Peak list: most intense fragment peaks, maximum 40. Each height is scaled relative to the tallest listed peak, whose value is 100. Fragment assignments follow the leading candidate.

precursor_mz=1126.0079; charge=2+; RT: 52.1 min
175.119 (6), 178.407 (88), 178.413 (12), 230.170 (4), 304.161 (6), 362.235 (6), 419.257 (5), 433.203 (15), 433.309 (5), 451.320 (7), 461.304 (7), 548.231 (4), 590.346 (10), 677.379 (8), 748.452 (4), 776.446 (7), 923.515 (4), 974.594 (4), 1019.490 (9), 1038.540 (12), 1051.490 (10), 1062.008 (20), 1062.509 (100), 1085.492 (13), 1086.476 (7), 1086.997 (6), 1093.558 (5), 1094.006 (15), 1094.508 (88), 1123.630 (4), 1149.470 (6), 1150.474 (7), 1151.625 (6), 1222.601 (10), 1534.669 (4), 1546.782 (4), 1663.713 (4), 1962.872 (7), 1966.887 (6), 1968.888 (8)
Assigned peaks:
mz,ion
175.12,y1
304.16,y2
433.20,y3
548.23,y4
362.24,b1
461.30,b2
590.35,b3
677.38,b4
776.45,b5
923.52,b6
1038.54,b7
1151.63,b8
1149.47,y9-CH4SO
433.31,a2
748.45,a5
1123.63,a8
1094.01,parent-CH4SO++
1150.47,y9-CH4SO M+1
Best match: [TMTpro]-GVESVFDIM[Oxidation]EM[Oxidation]EDEER [99%]
Modified residues: a TMTpro tag on the N-terminus, oxidation on M9 and oxidation on M11 | Calculated mass: 2249.9993 Da | Precursor mass error: +0.9 ppm | Matched intensity: 24% | Species: Homo sapiens | Precursor neutral mass: 2250.001 Da

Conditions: Source species: Homo sapiens. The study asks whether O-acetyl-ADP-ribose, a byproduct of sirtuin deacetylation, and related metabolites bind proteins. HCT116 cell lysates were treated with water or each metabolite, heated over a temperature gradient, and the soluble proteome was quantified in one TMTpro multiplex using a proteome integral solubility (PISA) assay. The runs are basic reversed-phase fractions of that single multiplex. Sample conditions: strain: HCT116; material: cell lysate; extract: soluble fraction after 48-58 °C heat gradient; multiplexed treatments: water control, O-acetyl-ADP-ribose, ADP-ribose, nicotinamide, NAD, AMP (1 mM each). The digesting enzyme was trypsin. MS/MS on Orbitrap Fusion Lumos, fragmentation by HCD.